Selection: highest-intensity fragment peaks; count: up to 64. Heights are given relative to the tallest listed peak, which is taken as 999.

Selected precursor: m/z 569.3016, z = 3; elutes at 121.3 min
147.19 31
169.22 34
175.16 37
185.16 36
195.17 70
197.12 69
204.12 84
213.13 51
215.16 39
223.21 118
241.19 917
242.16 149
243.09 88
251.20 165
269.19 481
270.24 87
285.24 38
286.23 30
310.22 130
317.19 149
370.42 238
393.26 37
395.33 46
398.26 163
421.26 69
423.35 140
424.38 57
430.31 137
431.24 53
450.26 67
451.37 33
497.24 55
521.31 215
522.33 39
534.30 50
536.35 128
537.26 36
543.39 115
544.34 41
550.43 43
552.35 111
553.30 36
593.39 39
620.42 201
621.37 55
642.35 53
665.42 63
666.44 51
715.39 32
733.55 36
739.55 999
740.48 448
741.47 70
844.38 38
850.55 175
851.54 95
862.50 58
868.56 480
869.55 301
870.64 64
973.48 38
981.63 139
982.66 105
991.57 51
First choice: [Acetyl]-LLNNAFEELVAFQR (prob. 0.85)
Chemical formula: C78H120N20O23
Assigned peaks:
175.16 y1+
450.26 y3+
521.31 y4+
620.42 y5+
733.55 y6+
862.50 y7+
991.57 y8+
269.19 b2+
497.24 b4+
715.39 b6+
844.38 b7+
973.48 b8+
593.39 b10++
251.20 b2-H2O+
241.19 a2+
522.33 y4+ isotope
621.37 y5+ isotope

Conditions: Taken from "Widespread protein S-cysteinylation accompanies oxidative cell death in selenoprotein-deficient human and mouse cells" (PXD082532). Organisms in this study: Homo sapiens and Mus musculus. The study asks whether disrupting selenocysteine metabolism upstream of GPX4 drives oxidative cell death, measuring protein S-cysteinylation. PSTK-knockout human HT-1080 cells and Txnrd1-knockout mouse Pfa1 cells were treated with or without buthionine sulfoximine to deplete glutathione, in the presence of liproxstatin-1, and cysteinylated, NEM-capped and unmodified cysteines were quantified in the same run. The enzyme used for digestion was trypsin. The measurements used Orbitrap Fusion Lumos as the mass spectrometer and HCD for fragmentation. Fragment masses are of low resolution, good to about 0.5 m/z.